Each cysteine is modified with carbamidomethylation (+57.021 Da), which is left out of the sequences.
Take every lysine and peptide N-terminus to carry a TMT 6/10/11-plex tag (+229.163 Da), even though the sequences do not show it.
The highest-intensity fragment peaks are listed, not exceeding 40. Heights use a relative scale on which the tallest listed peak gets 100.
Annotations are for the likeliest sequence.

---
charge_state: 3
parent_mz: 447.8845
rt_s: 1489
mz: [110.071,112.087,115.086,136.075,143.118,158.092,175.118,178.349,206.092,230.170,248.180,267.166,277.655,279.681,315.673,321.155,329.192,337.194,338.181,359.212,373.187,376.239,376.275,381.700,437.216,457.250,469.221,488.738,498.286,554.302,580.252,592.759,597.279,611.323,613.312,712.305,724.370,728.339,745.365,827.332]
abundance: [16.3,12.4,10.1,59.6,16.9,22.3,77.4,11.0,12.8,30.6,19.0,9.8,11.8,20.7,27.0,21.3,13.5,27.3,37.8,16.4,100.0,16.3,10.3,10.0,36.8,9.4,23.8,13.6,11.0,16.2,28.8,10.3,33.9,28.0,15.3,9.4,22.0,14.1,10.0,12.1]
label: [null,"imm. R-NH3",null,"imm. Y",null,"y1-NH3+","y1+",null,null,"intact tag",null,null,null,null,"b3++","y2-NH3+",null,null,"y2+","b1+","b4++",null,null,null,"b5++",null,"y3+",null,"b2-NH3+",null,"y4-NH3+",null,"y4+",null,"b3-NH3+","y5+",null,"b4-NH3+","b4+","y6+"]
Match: ERDDQMYR (confidence 0.99)
Calculated mass: 1340.6346 Da
Matched intensity: 66%
Backbone bonds with an ion: 7 of 7
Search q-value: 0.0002
Protein: Mitochondrial inner membrane m-AAA protease component paraplegin (SPG7, Q9UQ90)
Protein positions: 132-139

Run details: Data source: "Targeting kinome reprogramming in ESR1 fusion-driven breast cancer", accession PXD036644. The study's record names Homo sapiens and Mus musculus. The sample: material: patient-derived xenograft tumor; clinical group: ER-positive breast cancer; fraction: 04. Cleaved with trypsin. Spectra were recorded on LTQ Orbitrap using HCD fragmentation.